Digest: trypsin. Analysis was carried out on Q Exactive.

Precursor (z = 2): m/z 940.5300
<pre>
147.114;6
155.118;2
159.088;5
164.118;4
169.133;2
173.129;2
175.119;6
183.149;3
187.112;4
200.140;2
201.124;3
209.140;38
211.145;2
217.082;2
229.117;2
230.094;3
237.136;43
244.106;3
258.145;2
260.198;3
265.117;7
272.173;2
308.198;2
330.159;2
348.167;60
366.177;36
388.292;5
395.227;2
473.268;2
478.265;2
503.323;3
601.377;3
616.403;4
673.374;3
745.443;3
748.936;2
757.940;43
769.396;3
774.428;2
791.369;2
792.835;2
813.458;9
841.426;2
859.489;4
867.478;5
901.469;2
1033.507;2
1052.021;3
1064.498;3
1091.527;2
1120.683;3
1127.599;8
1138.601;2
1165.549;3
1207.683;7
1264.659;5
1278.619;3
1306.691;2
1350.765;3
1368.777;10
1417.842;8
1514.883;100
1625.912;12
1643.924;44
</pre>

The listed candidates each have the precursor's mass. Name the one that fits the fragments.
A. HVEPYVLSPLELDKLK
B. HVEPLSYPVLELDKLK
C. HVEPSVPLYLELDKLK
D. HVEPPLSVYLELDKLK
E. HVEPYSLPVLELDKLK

The answer is D. In terms of matched b and y ions, the counts are 14 for A, 14 for B, 14 for C, 17 for D and 14 for E.

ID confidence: almost certain
Assigned peaks: y1 = 147.114 | y2 = 260.198 | y3 = 388.292 | y4 = 503.323 | y5 = 616.403 | y6 = 745.443 | y9 = 1120.683 | y10 = 1207.683 | y12 = 1417.842 | y13 = 1514.883 | y13++ = 757.940 | y14 = 1643.924 | b2 = 237.136 | b3 = 366.177 | b6 = 673.374 | b11 = 1264.659 | b15++ = 867.478 | y13-H2O++ = 748.936 | y14-H2O = 1625.912 | y14-H2O++ = 813.458 | b3-H2O = 348.167 | a2 = 209.140 | internal LS-CO = 173.129 | internal PL-CO = 183.149 | internal LS = 201.124 | internal PL = 211.145 | internal VE = 229.117 | internal PPL = 308.198 | internal PPLS = 395.227